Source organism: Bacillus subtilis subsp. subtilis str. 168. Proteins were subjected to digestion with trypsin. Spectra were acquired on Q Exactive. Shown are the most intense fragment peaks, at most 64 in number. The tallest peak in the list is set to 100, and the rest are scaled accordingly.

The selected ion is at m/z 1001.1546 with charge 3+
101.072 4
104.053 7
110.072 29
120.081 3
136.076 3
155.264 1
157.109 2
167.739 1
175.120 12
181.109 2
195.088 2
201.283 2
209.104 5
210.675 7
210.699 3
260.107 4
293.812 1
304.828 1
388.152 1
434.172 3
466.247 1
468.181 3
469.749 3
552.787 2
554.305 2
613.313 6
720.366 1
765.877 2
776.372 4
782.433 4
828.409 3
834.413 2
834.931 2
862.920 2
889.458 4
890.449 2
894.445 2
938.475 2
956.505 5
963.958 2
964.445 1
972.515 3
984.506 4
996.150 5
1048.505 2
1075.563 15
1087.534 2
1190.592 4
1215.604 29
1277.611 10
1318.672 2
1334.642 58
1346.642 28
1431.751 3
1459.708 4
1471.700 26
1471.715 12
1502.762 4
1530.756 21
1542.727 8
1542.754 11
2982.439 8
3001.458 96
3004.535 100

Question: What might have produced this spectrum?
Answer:
1. RPGMNLLSSMQMIAHGSDSVLYFQYR (0.99)

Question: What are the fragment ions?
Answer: 101.072 = immonium Q, 104.053 = immonium M, 110.072 = immonium H, 120.081 = immonium F, 136.076 = immonium Y, 157.109 = y1-H2O, 175.120 = y1, 181.109 = internal AH-CO, 195.088 = internal HG, 209.104 = internal AH, 260.107 = internal MQ, 434.172 = internal SSMQ, 466.247 = y3, 469.749 = b9-H2O++, 613.313 = y4, 765.877 = b14++, 776.372 = y5, 782.433 = b7, 828.409 = y14++, 834.413 = b15++, 862.920 = b16++, 889.458 = y6, 938.475 = b9-H2O, 956.505 = b9, 963.958 = b18++, 1048.505 = b20-NH3++, 1075.563 = y8, 1087.534 = b10, 1190.592 = y9, 1215.604 = b11, 1277.611 = y10, 1334.642 = y11, 1346.642 = b12, 1459.708 = b13, 1471.700 = y12, 1502.762 = a14, 1530.756 = b14, 1542.727 = y13, 3001.458 = p

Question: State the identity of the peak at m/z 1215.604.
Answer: At m/z 1215.604 the ion is b11, which denotes the first 11 residues (RPGMNLLSSMQ), charge 1+.

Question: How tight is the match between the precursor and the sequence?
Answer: Expected m/z 1001.1542; deviation +0.4 ppm.

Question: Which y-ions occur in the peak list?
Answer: y1, y3, y4, y5, y6, y8, y9, y10, y11, y12, y13 and y14.

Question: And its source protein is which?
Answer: Beta-galactosidase GanA (ganA, O07012), residues 324 to 349.